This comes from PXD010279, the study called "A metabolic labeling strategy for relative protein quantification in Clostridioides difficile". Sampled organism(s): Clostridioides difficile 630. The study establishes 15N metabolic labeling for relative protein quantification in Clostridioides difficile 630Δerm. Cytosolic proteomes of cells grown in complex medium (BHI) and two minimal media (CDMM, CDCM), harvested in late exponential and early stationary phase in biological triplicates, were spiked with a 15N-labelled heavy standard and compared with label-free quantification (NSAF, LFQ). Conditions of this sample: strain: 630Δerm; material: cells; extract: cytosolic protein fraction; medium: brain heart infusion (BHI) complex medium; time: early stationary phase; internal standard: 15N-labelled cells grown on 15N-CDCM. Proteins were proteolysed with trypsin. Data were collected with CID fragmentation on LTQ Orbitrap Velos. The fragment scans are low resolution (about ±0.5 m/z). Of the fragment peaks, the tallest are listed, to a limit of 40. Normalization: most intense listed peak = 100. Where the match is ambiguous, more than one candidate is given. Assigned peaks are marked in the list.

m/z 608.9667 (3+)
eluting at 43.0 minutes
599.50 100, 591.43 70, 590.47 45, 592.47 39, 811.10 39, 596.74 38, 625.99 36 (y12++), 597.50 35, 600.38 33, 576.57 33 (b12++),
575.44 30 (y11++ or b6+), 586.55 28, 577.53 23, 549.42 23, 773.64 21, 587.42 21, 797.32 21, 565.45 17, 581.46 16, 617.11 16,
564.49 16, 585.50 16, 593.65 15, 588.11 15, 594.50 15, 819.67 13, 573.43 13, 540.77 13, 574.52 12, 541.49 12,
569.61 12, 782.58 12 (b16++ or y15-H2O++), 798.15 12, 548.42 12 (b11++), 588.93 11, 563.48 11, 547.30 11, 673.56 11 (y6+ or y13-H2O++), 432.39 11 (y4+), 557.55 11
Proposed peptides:
#1 SVGM[+15.9949]AITM[+15.9949]QGSGIQGLDK, weak
Measured neutral mass: 1823.878 Da